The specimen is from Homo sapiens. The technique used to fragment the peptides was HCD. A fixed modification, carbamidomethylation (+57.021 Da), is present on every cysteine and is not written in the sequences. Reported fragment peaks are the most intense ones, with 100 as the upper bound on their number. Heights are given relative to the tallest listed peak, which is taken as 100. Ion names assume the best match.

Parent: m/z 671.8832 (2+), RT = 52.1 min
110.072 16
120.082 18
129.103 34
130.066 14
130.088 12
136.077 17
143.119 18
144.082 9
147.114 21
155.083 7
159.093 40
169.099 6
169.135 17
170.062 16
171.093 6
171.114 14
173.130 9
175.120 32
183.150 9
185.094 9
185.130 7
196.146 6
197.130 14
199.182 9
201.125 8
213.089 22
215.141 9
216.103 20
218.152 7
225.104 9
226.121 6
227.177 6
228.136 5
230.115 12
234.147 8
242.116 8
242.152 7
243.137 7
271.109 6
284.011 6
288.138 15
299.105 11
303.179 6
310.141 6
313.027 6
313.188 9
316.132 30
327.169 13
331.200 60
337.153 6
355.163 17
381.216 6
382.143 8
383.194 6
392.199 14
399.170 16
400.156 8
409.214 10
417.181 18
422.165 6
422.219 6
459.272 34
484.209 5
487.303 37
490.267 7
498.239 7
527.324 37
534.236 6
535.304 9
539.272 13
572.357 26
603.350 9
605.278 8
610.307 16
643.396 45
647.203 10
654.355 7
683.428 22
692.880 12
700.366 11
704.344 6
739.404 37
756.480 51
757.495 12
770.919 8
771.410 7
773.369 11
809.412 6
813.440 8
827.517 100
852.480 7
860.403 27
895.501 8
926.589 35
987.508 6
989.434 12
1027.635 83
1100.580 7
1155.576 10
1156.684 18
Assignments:
mz,ion
159.09,immonium W
175.12,y1
242.15,int. ALG
288.14,a2
303.18,y2
316.13,b2
399.17,b3-18
417.18,b3
459.27,y4
498.24,b4-18
572.36,y5
643.40,y6
756.48,y7
771.41,b7
827.52,y8
926.59,y9
1027.64,y10
1156.68,y11
Candidates:
1. WETVALALGVQR | 99%
Mods: none | Chemical formula: C61H99N17O17 | Calculated monoisotopic mass: 1341.7405 Da | Precursor mass error: +8.5 ppm | Source protein: tRNA wybutosine-synthesizing protein 2 homolog (TRMT12, Q53H54) | Location: 161-172 | Measured neutral mass: 1341.752 Da | Order not shown by the fragments: G9-V10